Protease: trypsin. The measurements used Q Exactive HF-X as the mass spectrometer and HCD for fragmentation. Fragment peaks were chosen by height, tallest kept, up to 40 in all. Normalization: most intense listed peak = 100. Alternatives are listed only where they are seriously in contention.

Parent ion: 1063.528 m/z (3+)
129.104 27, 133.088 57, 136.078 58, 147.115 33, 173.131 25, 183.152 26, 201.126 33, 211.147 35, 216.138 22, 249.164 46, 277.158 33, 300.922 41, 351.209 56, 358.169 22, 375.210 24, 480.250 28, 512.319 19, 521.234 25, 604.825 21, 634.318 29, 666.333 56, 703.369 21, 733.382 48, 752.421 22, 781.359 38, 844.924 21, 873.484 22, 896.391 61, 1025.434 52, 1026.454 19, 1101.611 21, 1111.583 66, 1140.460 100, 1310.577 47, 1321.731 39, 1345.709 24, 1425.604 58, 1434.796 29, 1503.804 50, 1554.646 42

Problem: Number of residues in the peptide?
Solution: The peptide has 27 residues.

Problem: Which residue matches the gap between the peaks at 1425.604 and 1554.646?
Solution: Here the gap is 129.042, a match for glutamate (E) with its residue mass of 129.043.

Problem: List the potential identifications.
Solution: LYEDLVSKYPIISIEDGLDEN[+0.9840]DWEGFK, 99%

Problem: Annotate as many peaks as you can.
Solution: [(129.104, "y(1)-H2O"), (136.078, "Y immonium"), (147.115, "y(1)"), (173.131, "int. IS-CO"), (183.152, "int. PI-CO"), (201.126, "int. IS"), (211.147, "int. PI"), (216.138, "int. SK"), (249.164, "a(2)"), (277.158, "b(2)"), (351.209, "y(3)"), (358.169, "int. EDL"), (480.250, "y(4)"), (521.234, "b(4)"), (604.825, "b(10)^2+"), (634.318, "b(5)"), (666.333, "y(5)"), (733.382, "b(6)"), (752.421, "b(13)-H2O^2+"), (781.359, "y(6)"), (873.484, "b(15)-H2O^2+"), (896.391, "y(7)"), (1025.434, "y(8)"), (1111.583, "b(9)"), (1140.460, "y(9)"), (1310.577, "y(11)"), (1321.731, "b(11)"), (1425.604, "y(12)"), (1434.796, "b(12)"), (1503.804, "b(13)-H2O"), (1554.646, "y(13)")]

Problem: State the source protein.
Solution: Enolase (eno, A0A2R7ZY60, Carnobacterium divergens), residues 273 to 299.